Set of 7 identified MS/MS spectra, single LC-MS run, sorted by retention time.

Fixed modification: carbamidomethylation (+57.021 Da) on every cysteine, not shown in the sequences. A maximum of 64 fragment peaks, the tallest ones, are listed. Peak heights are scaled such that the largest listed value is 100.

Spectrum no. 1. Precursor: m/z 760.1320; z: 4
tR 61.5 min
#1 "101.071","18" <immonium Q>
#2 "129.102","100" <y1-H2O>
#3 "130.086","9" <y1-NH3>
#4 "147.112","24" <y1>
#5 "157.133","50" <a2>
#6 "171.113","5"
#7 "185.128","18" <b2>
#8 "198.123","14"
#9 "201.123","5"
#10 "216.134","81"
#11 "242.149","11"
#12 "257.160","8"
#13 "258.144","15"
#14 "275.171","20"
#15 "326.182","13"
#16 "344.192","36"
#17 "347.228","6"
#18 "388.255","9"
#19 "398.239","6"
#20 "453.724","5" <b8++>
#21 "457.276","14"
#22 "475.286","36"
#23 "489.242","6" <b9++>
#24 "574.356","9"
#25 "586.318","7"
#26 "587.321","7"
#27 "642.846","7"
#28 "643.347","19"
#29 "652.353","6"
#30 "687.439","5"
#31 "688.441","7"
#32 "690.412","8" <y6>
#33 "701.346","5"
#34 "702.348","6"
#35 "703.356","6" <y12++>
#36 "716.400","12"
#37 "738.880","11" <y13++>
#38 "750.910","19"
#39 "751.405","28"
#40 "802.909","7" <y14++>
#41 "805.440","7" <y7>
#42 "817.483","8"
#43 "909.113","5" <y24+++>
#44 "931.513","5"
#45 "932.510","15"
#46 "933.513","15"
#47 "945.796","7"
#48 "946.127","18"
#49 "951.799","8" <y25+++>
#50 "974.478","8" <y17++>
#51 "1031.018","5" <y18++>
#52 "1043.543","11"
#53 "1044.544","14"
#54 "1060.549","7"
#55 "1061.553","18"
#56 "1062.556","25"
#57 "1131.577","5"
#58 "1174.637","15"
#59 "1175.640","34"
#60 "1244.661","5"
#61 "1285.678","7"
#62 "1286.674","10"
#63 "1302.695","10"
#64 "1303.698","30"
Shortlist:
  ALQEAHQQALDDLQAEEDKVN[+0.9840]SLNKTK, probability 0.85
  something unlisted, probability 0.15
From protein: Myosin-3 (MYH3, P11055); Protein positions: 999-1025; Precursor neutral mass: 3036.499 Da

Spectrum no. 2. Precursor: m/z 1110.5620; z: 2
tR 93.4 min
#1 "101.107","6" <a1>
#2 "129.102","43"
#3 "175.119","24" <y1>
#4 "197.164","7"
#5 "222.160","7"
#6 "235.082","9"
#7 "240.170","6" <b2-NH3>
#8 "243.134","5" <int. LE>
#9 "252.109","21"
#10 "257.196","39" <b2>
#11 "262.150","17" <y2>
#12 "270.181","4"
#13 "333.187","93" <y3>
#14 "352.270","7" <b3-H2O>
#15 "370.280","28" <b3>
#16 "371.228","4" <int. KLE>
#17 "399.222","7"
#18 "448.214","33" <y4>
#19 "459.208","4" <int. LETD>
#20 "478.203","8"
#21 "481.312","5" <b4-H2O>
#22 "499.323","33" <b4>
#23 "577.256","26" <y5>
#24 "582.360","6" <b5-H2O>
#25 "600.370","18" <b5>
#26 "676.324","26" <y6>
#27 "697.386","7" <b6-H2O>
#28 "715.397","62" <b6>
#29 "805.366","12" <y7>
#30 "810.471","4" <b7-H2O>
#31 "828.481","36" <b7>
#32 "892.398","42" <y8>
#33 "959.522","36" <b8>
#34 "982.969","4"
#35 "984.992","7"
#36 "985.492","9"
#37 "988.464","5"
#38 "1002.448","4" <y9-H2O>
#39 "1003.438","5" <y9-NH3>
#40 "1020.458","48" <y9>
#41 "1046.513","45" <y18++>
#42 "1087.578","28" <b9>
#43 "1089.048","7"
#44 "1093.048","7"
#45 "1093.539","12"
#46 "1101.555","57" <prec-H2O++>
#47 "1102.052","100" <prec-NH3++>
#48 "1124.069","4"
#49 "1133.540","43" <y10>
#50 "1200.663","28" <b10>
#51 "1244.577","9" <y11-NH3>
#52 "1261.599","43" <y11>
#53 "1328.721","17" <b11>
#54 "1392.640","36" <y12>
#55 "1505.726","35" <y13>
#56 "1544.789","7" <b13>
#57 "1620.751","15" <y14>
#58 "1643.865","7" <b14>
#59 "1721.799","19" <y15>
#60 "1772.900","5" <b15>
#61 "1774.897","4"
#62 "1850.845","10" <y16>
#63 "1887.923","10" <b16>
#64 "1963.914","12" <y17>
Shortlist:
  KKLETDLMQLQSEVEDASR, probability 0.99
From protein: Myosin-3 (MYH3, P11055); Protein positions: 1729-1747; Precursor neutral mass: 2219.109 Da

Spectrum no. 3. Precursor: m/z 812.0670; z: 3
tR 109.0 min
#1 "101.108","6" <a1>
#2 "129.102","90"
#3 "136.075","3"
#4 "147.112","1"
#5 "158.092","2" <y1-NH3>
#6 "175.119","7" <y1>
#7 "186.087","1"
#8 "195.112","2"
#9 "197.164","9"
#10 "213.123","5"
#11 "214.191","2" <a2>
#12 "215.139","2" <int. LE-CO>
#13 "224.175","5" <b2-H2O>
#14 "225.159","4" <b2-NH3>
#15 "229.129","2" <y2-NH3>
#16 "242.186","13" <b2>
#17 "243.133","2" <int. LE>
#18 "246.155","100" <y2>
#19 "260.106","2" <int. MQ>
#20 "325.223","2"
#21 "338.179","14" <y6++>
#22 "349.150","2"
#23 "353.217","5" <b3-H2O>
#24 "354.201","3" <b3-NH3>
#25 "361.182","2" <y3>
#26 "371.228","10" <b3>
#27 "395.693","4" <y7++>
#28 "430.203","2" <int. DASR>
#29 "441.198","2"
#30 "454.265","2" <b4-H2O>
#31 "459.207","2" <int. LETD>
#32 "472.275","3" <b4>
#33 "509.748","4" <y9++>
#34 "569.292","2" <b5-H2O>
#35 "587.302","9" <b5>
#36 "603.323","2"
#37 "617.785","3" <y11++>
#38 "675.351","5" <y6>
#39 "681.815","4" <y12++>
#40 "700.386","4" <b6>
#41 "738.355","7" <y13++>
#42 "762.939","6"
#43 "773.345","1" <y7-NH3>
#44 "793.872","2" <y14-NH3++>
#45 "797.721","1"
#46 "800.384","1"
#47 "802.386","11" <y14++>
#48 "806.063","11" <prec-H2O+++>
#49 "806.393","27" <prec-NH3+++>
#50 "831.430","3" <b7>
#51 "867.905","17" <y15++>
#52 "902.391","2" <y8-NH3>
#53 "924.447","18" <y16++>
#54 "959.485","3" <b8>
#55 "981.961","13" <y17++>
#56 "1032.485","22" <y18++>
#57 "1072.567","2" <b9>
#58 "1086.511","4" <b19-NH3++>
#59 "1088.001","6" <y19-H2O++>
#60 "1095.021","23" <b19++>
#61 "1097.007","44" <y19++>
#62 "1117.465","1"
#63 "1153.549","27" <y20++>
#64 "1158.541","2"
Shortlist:
  KLETDLMQLQSEVEDASRDAR, probability 0.99
From protein: Myosin-3 (MYH3, P11055); Protein positions: 1730-1750; Precursor neutral mass: 2433.179 Da

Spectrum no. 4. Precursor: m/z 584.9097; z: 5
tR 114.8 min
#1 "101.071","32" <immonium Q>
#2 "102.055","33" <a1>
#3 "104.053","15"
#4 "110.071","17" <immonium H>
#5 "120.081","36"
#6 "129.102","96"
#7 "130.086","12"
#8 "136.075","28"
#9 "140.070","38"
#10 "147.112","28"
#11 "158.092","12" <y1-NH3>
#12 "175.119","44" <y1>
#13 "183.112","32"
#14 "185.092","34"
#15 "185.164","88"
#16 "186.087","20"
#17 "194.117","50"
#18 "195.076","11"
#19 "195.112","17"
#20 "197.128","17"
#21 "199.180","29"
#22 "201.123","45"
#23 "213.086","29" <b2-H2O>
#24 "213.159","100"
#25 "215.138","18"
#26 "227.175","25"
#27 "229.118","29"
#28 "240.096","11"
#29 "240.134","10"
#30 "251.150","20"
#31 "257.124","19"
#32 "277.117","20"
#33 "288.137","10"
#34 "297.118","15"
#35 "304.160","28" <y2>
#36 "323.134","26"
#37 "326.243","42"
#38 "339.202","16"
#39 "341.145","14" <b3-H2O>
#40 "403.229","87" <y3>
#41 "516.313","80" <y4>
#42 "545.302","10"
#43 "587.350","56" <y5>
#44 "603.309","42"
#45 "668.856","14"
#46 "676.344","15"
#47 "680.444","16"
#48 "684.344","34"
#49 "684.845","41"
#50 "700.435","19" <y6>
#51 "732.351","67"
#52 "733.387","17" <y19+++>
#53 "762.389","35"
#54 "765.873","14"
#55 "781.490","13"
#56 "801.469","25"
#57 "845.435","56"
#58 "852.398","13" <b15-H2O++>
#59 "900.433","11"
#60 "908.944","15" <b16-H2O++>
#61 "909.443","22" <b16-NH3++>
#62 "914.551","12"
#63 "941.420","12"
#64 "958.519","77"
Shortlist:
  ETQLHLDDALRGQEDLKEQLAIVER via the M+1 peak, probability 0.85
  something unlisted, probability 0.15
From protein: Myosin-8 (MYH8, P13535); Protein positions: 1655-1679; Precursor neutral mass: 2919.512 Da (M+1 peak)

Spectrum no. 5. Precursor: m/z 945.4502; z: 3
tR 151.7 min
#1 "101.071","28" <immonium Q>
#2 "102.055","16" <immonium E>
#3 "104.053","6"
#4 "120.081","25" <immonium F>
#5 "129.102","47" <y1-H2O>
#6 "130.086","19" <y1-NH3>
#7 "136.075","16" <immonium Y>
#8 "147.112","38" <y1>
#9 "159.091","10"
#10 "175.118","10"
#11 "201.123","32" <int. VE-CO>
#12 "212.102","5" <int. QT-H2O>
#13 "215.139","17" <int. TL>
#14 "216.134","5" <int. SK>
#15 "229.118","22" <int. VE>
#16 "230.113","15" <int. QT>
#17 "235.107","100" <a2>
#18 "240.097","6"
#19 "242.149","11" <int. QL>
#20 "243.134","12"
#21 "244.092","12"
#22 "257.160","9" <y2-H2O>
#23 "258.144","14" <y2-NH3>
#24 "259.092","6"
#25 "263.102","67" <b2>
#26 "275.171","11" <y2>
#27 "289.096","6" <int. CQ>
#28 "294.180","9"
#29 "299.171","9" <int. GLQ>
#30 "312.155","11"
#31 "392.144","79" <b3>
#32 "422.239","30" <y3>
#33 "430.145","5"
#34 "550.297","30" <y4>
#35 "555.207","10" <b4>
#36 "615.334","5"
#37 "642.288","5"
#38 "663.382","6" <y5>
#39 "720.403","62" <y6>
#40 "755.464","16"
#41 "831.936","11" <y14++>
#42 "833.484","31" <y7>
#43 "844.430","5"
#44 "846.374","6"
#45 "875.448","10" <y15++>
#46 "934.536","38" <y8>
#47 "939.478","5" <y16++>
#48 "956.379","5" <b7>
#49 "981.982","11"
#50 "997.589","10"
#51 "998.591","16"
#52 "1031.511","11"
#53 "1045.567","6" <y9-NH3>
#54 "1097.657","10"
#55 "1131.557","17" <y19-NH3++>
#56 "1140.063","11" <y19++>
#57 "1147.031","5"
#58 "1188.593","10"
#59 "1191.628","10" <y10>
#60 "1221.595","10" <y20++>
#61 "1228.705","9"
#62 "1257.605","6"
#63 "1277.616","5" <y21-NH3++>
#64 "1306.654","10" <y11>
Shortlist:
  DFEYCQLQSKVEDEQTLGLQFQK via the M+1 peak, probability 0.90
From protein: Myosin-3 (MYH3, P11055); Protein positions: 1085-1107; Precursor neutral mass: 2833.329 Da (M+1 peak)

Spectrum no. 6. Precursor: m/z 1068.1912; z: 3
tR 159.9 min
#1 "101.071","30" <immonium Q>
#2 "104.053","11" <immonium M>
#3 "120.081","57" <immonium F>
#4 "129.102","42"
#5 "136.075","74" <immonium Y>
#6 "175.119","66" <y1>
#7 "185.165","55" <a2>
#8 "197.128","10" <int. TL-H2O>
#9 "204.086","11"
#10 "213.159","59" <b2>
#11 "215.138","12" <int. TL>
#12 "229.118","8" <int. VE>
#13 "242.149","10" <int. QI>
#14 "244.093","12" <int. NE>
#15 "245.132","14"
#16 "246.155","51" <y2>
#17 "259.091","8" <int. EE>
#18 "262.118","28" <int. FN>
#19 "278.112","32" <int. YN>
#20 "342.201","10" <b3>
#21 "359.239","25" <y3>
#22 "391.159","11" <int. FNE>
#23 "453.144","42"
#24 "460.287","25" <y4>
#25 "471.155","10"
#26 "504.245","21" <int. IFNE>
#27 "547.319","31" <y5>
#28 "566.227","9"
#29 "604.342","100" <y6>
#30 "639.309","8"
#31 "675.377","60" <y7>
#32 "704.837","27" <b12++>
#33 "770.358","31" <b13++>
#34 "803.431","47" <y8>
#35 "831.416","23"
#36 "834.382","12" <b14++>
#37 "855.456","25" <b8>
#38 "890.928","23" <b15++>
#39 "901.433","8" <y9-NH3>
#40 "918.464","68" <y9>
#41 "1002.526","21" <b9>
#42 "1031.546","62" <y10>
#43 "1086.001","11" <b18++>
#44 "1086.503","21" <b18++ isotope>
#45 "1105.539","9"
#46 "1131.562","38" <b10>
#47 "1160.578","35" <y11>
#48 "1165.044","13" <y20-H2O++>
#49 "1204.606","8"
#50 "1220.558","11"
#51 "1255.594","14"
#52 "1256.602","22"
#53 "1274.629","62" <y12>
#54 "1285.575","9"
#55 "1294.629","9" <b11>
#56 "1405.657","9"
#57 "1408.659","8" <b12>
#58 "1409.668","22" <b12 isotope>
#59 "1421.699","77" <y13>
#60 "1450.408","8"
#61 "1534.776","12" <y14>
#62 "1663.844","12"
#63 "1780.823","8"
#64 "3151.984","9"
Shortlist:
  IVEEANKAFEYNMQIFNELDQAGSTLAR via the M+1 peak, probability 0.90
From protein: Heme oxygenase 2 (HMOX2, P30519); Protein positions: 219-246; Precursor neutral mass: 3201.552 Da (M+1 peak)

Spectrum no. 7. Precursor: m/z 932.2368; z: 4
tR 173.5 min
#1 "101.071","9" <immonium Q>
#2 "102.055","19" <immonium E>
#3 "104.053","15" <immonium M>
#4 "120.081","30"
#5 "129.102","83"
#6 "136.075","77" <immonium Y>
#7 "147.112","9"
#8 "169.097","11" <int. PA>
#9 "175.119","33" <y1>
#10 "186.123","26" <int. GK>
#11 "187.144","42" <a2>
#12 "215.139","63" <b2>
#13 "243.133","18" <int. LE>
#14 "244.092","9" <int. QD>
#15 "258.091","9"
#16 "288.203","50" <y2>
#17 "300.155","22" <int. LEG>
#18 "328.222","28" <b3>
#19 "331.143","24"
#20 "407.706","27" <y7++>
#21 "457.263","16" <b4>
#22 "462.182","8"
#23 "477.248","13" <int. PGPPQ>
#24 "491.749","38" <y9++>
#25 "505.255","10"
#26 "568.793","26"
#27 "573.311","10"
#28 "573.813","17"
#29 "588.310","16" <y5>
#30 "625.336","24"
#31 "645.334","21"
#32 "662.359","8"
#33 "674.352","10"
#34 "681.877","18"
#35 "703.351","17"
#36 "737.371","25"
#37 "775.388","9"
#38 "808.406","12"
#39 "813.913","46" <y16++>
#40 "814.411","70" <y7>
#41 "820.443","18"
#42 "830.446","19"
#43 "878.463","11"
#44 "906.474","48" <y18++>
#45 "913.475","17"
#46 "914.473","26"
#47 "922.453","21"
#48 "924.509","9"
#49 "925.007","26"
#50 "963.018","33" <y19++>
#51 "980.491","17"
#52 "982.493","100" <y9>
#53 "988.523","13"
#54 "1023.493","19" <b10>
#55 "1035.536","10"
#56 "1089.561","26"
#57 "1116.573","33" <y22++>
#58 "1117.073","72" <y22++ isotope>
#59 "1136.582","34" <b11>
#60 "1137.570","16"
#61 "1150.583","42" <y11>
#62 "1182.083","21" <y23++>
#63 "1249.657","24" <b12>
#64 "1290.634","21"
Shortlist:
  TLLEGPDPAELLLMGSYLGKPGPPQPAPAPEGQDLR via the M+1 peak, probability 0.90
From protein: Nuclear envelope pore membrane protein POM 121C (POM121C, A8CG34); Protein positions: 111-146; Precursor neutral mass: 3724.918 Da (M+1 peak)

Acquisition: The analysed material came from Homo sapiens. Sample details: method: strong cation exchange fractionation; extract: strong cation exchange peptide fraction; fraction: SCX fraction 5. Proteolytic enzyme: trypsin. Fragmentation: HCD.